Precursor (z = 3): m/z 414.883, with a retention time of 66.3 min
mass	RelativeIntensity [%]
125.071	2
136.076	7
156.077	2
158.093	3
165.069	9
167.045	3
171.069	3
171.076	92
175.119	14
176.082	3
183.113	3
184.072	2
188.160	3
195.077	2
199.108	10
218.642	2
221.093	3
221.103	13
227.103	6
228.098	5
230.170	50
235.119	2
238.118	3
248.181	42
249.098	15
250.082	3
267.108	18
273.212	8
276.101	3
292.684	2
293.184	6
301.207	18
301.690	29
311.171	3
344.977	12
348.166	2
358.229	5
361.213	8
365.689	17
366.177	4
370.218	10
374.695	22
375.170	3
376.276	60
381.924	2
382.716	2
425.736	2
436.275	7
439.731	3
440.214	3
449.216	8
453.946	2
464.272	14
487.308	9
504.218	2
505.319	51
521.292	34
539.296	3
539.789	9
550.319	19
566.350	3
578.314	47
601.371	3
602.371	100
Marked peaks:
  376.276 y(1)
  505.319 y(2)
  602.371 y(3)
  301.690 y(3)++
  370.218 y(4)++
  276.101 b(2)
  375.170 b(3)
  504.218 b(4)
  487.308 y(2)-H2O
  292.684 y(3)-H2O++
  361.213 y(4)-H2O++
  425.736 y(5)-H2O++
  539.296 y(7)-H2O++
  539.789 y(7)-NH3++
  311.171 b(3)-CH4SO
  440.214 b(4)-CH4SO
  348.166 internal VEH-H2O
  366.177 internal VEH
  230.170 whole tag
Best match: M[Oxidation]QVEHPEK[TMT6plex]
ID confidence: high, 99%
Also possible: none found
Molecular formula: C50[13C]4H88N13[15N]O17S
Share of listed intensity explained: 41%
Bonds covered: 6 of 7
Organism: Homo sapiens

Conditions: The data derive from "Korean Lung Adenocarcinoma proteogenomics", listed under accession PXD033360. Sampled organism(s): Homo sapiens. Proteins were proteolysed with trypsin. Acquisition details: instrument Q Exactive, fragmentation HCD.